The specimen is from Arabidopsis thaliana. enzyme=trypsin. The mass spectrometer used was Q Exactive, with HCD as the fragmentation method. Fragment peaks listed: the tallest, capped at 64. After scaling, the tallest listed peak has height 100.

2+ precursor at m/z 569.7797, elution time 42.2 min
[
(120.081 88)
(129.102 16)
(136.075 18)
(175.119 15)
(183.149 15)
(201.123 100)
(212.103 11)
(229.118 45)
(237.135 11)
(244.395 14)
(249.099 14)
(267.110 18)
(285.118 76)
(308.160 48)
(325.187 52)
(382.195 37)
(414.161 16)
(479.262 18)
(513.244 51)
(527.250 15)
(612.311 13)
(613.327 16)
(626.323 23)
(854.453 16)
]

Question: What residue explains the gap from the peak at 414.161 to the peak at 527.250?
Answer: gap=113.089; residue=leucine or isoleucine (L/I); residue mass=113.084

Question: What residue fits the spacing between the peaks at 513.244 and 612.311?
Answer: The observed gap, 99.067, agrees with the residue mass of valine (V), 99.068.

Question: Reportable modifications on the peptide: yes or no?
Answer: None.

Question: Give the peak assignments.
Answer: y2 +HE at 285.118 | y3 +E at 414.161 | y4 +L at 527.250 | y5 +V at 626.323 | y6++ +H at 382.195 | b2 +DL at 229.118 | b4 +FH at 513.244 | b5 +V at 612.311 | b7 +LE at 854.453 | y2-H2O at 267.110 | a2 at 201.123 | HV internal at 237.135 | HVLE internal at 479.262 | imm F at 120.081

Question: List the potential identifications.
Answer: DLFHVLEHE
Assignment confidence: secure
Runners-up: nothing close

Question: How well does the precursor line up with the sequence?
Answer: -0.5 ppm, based on a calculated m/z of 569.7800.

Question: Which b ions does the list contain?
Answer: b2, b4, b5 and b7.

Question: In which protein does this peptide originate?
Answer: Eukaryotic translation initiation factor 3 subunit A (TIF3A1, Q9LD55), residues 396 to 404 (not unique: other genes encoding it, 3).